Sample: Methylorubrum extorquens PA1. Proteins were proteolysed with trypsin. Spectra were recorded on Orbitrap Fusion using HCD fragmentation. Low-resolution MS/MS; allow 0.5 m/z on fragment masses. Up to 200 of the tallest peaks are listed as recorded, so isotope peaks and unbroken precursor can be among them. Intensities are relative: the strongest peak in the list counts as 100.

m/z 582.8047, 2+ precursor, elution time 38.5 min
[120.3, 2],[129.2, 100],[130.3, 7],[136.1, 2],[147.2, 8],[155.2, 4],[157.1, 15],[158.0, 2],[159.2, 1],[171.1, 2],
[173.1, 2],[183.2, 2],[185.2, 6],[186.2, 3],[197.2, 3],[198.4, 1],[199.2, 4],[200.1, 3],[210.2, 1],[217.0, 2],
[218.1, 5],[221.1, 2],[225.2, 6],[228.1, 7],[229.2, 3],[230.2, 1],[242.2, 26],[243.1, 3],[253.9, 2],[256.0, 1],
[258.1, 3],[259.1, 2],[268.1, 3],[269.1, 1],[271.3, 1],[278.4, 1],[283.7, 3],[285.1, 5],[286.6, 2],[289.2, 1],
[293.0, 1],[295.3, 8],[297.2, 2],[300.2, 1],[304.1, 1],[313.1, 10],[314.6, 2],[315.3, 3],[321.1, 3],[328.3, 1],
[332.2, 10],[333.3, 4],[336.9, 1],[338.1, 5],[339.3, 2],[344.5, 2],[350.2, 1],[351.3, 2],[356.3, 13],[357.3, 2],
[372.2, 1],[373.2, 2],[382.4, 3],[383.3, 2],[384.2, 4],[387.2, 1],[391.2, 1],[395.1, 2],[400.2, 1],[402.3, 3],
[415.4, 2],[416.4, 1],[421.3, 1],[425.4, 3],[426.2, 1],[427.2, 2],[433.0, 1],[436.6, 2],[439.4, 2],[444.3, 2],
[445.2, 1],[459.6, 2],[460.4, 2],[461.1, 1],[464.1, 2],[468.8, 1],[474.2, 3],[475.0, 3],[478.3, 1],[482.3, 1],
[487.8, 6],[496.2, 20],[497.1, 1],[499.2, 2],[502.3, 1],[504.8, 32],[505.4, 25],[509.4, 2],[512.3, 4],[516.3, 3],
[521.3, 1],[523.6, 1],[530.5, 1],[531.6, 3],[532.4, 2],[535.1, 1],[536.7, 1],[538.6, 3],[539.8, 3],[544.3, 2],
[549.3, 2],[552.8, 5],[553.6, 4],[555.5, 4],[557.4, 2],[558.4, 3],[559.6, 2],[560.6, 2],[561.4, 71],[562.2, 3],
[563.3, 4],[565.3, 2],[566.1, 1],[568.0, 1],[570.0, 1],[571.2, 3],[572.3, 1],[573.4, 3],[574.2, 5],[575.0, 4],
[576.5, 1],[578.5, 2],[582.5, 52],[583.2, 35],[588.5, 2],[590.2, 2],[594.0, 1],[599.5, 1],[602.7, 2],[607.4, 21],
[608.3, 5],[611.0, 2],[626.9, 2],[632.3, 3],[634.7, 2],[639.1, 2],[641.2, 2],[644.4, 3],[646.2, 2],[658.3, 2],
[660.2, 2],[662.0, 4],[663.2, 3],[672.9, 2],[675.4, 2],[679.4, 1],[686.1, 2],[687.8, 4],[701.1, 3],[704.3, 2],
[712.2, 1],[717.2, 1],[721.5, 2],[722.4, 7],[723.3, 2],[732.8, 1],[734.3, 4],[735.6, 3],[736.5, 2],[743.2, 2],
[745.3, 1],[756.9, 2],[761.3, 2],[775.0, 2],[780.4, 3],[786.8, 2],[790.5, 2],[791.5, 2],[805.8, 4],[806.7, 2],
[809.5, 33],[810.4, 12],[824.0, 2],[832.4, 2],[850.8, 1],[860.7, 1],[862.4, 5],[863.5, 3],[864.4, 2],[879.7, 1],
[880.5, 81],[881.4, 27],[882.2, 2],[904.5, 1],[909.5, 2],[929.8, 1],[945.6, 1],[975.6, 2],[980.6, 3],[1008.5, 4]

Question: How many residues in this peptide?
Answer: The peptide is 10 residues long.

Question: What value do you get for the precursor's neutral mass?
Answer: 1163.595 Da [(m/z − 1.00728) × 2].

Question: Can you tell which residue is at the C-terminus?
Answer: Lysine, symbol K.

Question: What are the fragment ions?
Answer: 129.2 a1; 147.2 y1; 157.1 b1; 218.1 y2; 268.1 b2-17; 332.2 y3; 356.3 b3; 357.3 b3 iso1; 415.4 a4; 504.8 y9(2+); 558.4 b5; 607.4 y5; 608.3 y5 iso1; 722.4 y6; 723.3 y6 iso1; 809.5 y7; 810.4 y7 iso1; 880.5 y8; 881.4 y8 iso1; 1008.5 y9

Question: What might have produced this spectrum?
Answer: [Carbamyl]-LKASDFQNAK - fairly high, 85%

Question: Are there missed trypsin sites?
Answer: 1: after K2.